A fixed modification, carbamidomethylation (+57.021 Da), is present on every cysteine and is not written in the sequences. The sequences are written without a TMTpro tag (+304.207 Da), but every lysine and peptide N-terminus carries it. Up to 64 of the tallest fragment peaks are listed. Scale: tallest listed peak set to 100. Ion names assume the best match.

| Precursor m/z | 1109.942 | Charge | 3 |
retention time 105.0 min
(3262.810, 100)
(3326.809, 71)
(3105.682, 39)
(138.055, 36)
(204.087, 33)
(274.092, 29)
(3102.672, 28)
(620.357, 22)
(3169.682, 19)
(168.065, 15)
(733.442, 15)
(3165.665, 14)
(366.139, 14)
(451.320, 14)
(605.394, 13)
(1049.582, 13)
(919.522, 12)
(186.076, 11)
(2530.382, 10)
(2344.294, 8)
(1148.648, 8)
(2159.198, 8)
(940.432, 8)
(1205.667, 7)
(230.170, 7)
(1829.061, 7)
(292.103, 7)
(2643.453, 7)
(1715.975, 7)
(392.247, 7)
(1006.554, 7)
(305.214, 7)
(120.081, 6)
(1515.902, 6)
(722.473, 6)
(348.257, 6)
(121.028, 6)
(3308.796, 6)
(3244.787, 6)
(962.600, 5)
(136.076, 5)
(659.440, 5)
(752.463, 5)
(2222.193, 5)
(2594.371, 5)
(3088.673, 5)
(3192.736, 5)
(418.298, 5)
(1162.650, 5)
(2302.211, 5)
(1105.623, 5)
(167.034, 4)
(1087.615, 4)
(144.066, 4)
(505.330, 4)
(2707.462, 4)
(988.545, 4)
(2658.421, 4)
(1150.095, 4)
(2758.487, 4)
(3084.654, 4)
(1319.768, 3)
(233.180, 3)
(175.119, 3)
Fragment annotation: 451.320 [y1 +K]; 605.394 [y3 +PG]; 752.463 [y4 +F]; 962.600 [y6 +PI]; 1319.768 [y9 +SNR]; 392.247 [b1 +S]; 505.330 [b2 +I]; 620.357 [b3 +D]; 733.442 [b4 +I]; 919.522 [b5 +W]; 1006.554 [b6 +S]; 1105.623 [b7 +V]; 1162.650 [b8 +G]; 1515.902 [y11-CH4SO]; 1715.975 [y13-CH4SO]; 1829.061 [y14-CH4SO]; 2159.198 [y17-CH4SO]; 988.545 [b6-H2O]; 1087.615 [b7-H2O]; 2302.211 [b18-CH4SO]; 120.081 [imm F]; 305.214 [tag ion]
Peptide matches: {"SIDIWSVGCILAEM(ox)LSNRPIFPGK": "99%"}
Modifications: oxidation on M14
Formula: C138[13C]14H245N33[15N]4O41S2
Monoisotopic mass: 3326.8016 Da
Intensity explained: 23%
Order taken from the database: C9-L15, S16-R18, P19-I20, P22-G23

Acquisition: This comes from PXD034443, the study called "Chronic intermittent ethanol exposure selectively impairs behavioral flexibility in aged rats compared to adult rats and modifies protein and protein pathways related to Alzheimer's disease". The sample was taken from Rattus norvegicus. Peptides were generated by digestion with trypsin. MS instrument: Q Exactive HF.